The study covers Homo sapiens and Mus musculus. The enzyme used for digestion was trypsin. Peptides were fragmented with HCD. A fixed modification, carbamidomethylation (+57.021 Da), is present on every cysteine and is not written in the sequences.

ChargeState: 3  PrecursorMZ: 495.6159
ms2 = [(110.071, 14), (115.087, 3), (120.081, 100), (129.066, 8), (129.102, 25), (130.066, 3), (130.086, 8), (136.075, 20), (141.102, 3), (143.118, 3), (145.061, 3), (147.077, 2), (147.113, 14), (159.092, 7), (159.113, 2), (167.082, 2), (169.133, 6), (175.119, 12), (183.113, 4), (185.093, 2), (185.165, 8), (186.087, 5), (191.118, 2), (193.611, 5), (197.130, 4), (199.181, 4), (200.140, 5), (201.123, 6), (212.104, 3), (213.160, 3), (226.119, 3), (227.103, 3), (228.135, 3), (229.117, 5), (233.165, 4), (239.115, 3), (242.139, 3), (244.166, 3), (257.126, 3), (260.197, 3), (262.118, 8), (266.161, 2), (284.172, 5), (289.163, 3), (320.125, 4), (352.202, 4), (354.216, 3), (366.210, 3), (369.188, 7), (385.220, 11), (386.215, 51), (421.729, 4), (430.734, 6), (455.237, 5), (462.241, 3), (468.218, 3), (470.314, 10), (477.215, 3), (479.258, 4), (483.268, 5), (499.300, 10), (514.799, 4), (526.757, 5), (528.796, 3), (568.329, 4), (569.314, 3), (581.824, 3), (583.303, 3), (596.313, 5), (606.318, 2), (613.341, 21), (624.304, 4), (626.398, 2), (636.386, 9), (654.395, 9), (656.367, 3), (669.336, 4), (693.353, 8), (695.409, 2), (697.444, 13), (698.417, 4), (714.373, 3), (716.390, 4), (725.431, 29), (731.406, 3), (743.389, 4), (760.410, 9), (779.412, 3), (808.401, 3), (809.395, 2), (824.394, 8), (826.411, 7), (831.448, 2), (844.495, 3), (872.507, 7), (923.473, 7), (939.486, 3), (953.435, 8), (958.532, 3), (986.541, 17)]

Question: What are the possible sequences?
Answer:
  TRVLPSAFNIPNR: confident, 98%

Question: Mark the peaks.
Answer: 120.08 [Imm-F]; 167.08 [internal-PS-H2O]; 175.12 [y1+]; 185.09 [internal-PS]; 185.17 [internal-VL-CO]; 193.61 [y3++]; 200.14 [internal-NI-CO]; 212.10 [internal-PN]; 213.16 [internal-VL]; 228.14 [internal-NI]; 262.12 [internal-FN]; 289.16 [y2+]; 354.22 [b7-H2O++]; 369.19 [y3-NH3+]; 386.22 [y3+]; 470.31 [b4+]; 499.30 [y4+]; 596.31 [y5-NH3+]; 613.34 [y5+]; 626.40 [a6+]; 636.39 [b6-H2O+]; 654.40 [b6+]; 725.43 [b7+]; 743.39 [y6-NH3+]; 760.41 [y6+]; 831.45 [y7+]; 872.51 [b8+]; 986.54 [b9+]

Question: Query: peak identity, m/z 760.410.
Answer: At m/z 760.410: y6+, corresponding to the last 6 residues (FNIPNR), charge 1+.